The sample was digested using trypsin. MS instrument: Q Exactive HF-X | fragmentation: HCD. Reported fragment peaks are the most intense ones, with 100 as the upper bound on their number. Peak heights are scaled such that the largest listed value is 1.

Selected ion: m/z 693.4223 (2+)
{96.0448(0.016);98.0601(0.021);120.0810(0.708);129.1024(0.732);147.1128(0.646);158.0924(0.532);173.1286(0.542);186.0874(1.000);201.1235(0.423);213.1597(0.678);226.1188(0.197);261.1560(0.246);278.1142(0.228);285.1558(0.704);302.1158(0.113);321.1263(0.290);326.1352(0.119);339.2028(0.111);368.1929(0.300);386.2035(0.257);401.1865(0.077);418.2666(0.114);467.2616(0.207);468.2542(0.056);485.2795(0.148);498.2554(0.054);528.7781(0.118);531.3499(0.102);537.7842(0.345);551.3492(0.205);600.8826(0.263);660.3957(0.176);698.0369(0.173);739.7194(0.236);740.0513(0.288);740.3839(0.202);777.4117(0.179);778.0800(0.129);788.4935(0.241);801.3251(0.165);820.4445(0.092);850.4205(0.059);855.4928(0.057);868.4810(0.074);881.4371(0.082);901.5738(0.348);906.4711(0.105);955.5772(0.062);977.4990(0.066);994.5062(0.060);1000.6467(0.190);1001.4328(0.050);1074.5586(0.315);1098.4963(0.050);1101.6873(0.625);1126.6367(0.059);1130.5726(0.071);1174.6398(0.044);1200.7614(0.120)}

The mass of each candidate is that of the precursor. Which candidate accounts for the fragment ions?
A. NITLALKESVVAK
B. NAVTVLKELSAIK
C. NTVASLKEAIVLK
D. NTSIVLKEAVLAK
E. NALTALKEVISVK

Which one? B, NAVTVLKELSAIK.

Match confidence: very high
Fragment ions:
186.0874  b2
129.1024  y1-H2O
285.1558  b3
213.1597  VL internal
147.1128  y1
1101.6873  y10
173.1286  VT-CO internal
158.0924  a2
201.1235  VT internal
901.5738  y8
368.1929  b4-H2O
600.8826  y11²⁺
386.2035  b4
788.4935  y7
467.2616  b5-H2O
551.3492  y10²⁺
1000.6467  y9
660.3957  y6
1200.7614  y11
418.2666  y4
531.3499  y5
1126.6367  b11
855.4928  b8